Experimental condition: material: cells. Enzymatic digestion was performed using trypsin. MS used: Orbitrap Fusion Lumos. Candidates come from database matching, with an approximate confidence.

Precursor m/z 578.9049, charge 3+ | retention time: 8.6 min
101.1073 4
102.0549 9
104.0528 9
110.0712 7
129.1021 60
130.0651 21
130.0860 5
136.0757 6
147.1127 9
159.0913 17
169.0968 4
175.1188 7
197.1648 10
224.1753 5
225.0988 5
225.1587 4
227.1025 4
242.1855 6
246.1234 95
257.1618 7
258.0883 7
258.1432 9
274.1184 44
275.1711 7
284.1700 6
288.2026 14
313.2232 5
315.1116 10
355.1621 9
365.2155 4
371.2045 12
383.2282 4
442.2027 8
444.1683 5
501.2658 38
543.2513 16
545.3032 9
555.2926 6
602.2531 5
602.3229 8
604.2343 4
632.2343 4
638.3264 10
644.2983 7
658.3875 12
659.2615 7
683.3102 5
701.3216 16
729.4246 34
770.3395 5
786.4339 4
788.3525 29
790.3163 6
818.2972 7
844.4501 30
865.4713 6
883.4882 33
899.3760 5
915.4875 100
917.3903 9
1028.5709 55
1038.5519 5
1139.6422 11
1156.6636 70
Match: MGPC[Carbamidomethyl]WWESGTGDSHK (0.99)
Formula: C74H103N21O24S2; Monoisotopic mass: 1733.6926 Da; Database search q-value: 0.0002; Observed mass: 1733.693 Da
Ion assignments:
mz,ion
129.1021,y1-H2O
788.3525,y8
159.0913,immonium W
701.3216,y7
543.2513,y5
371.2045,y3
104.0528,immonium M
102.0549,immonium E
917.3903,y9
147.1127,y1
818.2972,b6
110.0712,immonium H
644.2983,y6
284.1700,y2
790.3163,a6
770.3395,y8-H2O
899.3760,y9-H2O
130.0860,y1-NH3
683.3102,y7-H2O
604.2343,a5
101.1073,immonium K
632.2343,b5